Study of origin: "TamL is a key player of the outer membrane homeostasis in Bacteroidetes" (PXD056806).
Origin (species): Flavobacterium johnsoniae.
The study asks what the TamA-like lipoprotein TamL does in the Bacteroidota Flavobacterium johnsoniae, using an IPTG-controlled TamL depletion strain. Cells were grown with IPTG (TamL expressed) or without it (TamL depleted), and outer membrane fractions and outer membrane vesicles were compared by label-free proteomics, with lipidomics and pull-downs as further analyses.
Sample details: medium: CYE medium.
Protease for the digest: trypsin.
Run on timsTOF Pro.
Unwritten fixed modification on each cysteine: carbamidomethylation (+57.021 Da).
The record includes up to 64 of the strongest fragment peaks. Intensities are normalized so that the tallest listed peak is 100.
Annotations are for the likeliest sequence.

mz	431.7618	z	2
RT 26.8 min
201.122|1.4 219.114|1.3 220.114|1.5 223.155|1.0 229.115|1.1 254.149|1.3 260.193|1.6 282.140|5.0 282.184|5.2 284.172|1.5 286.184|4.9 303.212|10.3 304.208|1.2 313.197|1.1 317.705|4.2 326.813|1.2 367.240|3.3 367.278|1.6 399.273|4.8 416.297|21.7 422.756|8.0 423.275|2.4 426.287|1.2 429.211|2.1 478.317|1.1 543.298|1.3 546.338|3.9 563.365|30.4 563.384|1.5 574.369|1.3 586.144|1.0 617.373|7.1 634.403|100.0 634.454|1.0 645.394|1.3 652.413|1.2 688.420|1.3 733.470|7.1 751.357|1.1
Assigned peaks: 303.212 y2, 416.297 y3, 563.365 y4, 282.184 y4++, 634.403 y5, 317.705 y5++, 733.470 y6, 367.240 y6++, 229.115 b2, 286.184 y2-NH3, 399.273 y3-NH3, 546.338 y4-NH3, 617.373 y5-NH3, 429.211 b4-H2O, 201.122 a2, 422.756 precursor-H2O++, 219.114 internal AF
Potential peptides: {"EVAFLKR": "99%"}
Modified residues: none; Calculated monoisotopic mass: 861.5072 Da; Explained intensity: 87%; Order taken from the database: K6-R7